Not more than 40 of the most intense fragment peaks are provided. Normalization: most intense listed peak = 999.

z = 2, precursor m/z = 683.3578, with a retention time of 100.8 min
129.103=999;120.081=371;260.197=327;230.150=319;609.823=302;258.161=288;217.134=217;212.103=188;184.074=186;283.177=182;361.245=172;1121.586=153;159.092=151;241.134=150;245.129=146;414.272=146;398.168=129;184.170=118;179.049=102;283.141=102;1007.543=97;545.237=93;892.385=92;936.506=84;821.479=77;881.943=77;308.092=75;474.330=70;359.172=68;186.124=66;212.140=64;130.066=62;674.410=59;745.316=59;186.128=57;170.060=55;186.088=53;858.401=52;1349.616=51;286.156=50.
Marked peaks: 260.197 y2; 361.245 y3; 474.330 y4; 674.410 y6; 821.479 y7; 936.506 y8; 1007.543 y9; 1121.586 y10; 609.823 y11²⁺; 245.129 b2; 359.172 b3; 545.237 b5; 892.385 b8; 217.134 a2; 283.141 internal PNA; 398.168 internal PNAD; 120.081 immonium F
Top hit: FPNADFAEITKL (confidence 0.99)
Elemental formula: C64H96N14O19
Mass error: +2.5 ppm
Intensity explained: 42%
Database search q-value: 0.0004
Measured neutral mass: 1364.701 Da

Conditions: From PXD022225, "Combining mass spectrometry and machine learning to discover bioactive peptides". Material from Mus musculus was analysed. The spectra come from peptides that were not subjected to protease digestion. Fragmentation used: HCD.